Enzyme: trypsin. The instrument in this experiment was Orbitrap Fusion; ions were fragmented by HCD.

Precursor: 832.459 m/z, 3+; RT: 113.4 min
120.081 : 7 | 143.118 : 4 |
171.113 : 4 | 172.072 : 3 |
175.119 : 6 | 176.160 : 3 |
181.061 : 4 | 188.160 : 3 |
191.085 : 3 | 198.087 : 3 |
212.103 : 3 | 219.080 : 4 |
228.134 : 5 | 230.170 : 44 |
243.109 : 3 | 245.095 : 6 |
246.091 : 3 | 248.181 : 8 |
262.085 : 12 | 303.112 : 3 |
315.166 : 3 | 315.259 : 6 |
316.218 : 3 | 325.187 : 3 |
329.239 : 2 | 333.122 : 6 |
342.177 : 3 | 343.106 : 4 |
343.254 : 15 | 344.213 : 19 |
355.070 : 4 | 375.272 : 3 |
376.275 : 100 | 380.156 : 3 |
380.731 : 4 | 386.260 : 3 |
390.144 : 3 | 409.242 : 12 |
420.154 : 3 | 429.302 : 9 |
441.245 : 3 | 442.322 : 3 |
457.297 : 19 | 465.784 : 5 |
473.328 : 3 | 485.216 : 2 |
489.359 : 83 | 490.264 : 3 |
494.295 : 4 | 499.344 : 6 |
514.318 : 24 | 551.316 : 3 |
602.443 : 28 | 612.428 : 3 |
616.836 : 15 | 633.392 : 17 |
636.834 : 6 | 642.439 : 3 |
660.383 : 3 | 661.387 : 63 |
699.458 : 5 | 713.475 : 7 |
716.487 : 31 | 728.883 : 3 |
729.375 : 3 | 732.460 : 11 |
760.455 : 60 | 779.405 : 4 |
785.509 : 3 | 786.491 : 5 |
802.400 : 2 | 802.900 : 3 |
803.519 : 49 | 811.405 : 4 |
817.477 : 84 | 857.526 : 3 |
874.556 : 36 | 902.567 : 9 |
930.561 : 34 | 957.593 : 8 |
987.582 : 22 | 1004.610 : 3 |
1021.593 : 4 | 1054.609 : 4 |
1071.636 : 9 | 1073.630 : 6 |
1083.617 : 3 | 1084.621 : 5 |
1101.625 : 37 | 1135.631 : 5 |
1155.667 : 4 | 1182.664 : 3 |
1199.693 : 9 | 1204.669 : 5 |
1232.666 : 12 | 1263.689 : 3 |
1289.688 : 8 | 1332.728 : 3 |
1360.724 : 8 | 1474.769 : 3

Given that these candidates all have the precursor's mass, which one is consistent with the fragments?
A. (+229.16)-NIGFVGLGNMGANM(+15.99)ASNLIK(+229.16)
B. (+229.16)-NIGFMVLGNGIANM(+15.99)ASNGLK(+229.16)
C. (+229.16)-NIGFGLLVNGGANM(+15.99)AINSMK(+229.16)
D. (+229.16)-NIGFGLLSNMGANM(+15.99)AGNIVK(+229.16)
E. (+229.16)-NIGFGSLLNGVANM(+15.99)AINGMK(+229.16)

(A)

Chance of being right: 99%
Fragment matches: 376.275: y1 | 817.477: b6 | 489.359: y2 | 661.387: b4 | 760.455: b5 | 803.519: y5 | 230.170: intact tag | 1101.625: b9 | 874.556: y6 | 930.561: b7 | 716.487: y4 | 602.443: y3 | 514.318: b3 | 987.582: b8 | 344.213: b1 | 457.297: b2 | 633.392: a4 | 262.085: int. NM(+15.99) | 1232.666: b10 | 732.460: a5 | 902.567: a7 | 1199.693: y10-CH4SO | 1071.636: y8-CH4SO | 429.302: a2 | 1360.724: b12 | 957.593: y7-CH4SO | 1289.688: b11 | 120.081: imm(F) | 1073.630: a9 | 333.122: int. ANM(+15.99) | 1204.669: a10 | 228.134: int. NL | 786.491: y5-NH3 | 699.458: y4-NH3 | 1135.631: y8 | 143.118: int. IG-CO | 171.113: int. IG | 219.080: int. M(+15.99)A | 1021.593: y7 | 303.112: int. GNM | 390.144: int. GANM(+15.99) | 315.166: int. SNL | 1083.617: b9-H2O | 1332.728: a12 | 1474.769: b13 | 342.177: int. GLGN | 420.154: int. NM(+15.99)AS | 1263.689: y10 | 785.509: y5-H2O | 243.109: int. GAN | 191.085: int. M(+15.99)A-CO | 857.526: y6-NH3 | 172.072: int. GN | 316.218: a1 | 246.091: int. NM